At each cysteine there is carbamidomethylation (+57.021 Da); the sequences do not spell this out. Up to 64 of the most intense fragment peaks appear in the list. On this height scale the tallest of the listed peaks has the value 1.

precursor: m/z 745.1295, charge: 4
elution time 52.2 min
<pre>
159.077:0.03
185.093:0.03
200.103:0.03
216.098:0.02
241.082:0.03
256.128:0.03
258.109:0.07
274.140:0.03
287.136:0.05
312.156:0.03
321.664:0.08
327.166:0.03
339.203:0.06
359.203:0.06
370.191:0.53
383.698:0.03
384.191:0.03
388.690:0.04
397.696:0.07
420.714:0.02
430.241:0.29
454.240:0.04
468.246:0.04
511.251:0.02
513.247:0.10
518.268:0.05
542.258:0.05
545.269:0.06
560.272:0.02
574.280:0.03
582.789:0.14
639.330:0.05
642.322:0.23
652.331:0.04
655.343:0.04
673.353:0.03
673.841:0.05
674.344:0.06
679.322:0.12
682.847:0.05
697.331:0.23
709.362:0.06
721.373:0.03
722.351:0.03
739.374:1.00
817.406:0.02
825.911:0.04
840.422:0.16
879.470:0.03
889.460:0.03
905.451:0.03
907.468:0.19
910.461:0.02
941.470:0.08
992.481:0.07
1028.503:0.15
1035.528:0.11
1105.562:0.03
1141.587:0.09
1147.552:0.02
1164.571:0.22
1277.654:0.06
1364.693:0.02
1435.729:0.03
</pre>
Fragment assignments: 359.203 = y3+ | 430.241 = y4+ | 545.269 = y5+ | 642.322 = y6+ | 321.664 = y6++ | 739.374 = y7+ | 370.191 = y7++ | 840.422 = y8+ | 420.714 = y8++ | 941.470 = y9+ | 1028.503 = y10+ | 1141.587 = y11+ | 674.344 = y26++++ | 513.247 = b4+ | 697.331 = b6+ | 907.468 = b8+ | 1035.528 = b9+ | 1164.571 = b10+ | 1277.654 = b11+ | 1364.693 = b12+ | 1435.729 = b13+ | 722.351 = y7-NH3+ | 655.343 = y13-H2O++ | 679.322 = b6-H2O+ | 889.460 = b8-H2O+ | 1147.552 = b10-NH3+ | 879.470 = a8+ | 159.077 = internal-SA | 185.093 = internal-PS | 200.103 = internal-AQ | 216.098 = internal-QS | 256.128 = internal-APS | 258.109 = internal-QE | 274.140 = internal-SSV | 287.136 = internal-SAQ | 327.166 = internal-PQT | 339.203 = internal-PLQ | 468.246 = internal-PLQE | 511.251 = internal-PQTPS | 652.331 = internal-PSPLQE
Proposed sequence: WPQTPSPLQELSAQSSVLSTTPPDAPSR
P(correct): 0.85
Other contenders: PWQTPSPLQELSAQSSVLSTTPPDAPSR, probability 0.10
Chemical formula: C130H205N35O45
Explained intensity: 81%
Bond coverage: 18 of 27
Species: Homo sapiens
Neutral mass: 2976.489 Da
Order not shown by the fragments: W1-P2, Q3-T4, P5-S6, P7-L8, Q14-V17, P26-R28

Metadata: The biological material was derived from Homo sapiens. The proteins were cleaved with trypsin. Note that fragmentation was by HCD.